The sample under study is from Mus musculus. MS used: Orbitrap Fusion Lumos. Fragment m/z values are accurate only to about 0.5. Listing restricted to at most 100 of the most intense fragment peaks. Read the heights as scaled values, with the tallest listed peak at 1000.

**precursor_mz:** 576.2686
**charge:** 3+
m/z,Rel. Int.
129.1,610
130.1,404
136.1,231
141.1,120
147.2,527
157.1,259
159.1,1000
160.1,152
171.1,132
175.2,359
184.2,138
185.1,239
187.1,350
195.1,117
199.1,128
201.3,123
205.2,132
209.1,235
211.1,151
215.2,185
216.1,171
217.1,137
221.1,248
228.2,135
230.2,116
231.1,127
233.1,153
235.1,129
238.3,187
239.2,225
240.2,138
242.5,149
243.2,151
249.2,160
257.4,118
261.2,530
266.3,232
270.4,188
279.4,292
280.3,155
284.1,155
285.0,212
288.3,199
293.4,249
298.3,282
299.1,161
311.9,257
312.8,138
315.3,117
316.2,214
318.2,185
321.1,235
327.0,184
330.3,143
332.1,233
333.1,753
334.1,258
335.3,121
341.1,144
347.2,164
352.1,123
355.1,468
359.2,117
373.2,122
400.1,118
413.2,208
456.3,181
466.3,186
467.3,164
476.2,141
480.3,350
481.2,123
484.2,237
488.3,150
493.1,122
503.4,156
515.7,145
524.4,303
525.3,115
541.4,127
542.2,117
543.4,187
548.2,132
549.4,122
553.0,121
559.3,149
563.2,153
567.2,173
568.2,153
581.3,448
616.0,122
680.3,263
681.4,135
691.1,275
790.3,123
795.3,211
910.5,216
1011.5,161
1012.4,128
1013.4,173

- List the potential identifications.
  M(ox)KAHTMTDDVTFWK
How sure: 99%
Next best: none close

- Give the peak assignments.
  129.1: y_1-H2O+ | 147.2: y_1+ | 159.1: immonium W | 333.1: y_2+ | 347.2: b_3+ | 480.3: y_3+ | 481.2: y_3+ M+1 | 484.2: b_4+ | 524.4: b_9++ | 581.3: y_4+ | 680.3: y_5+ | 681.4: y_5+ M+1 | 790.3: y_13++ | 910.5: y_7+ | 1011.5: y_8+ | 1012.4: y_8+ M+1

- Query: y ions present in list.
  y1, y2, y3, y4, y5, y7, y8 and y13.

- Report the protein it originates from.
  Clathrin heavy chain 1 (Cltc, Q68FD5), residues 99 to 112.

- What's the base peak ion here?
  What appears at m/z 159.1 is immonium W, namely the immonium ion of tryptophan.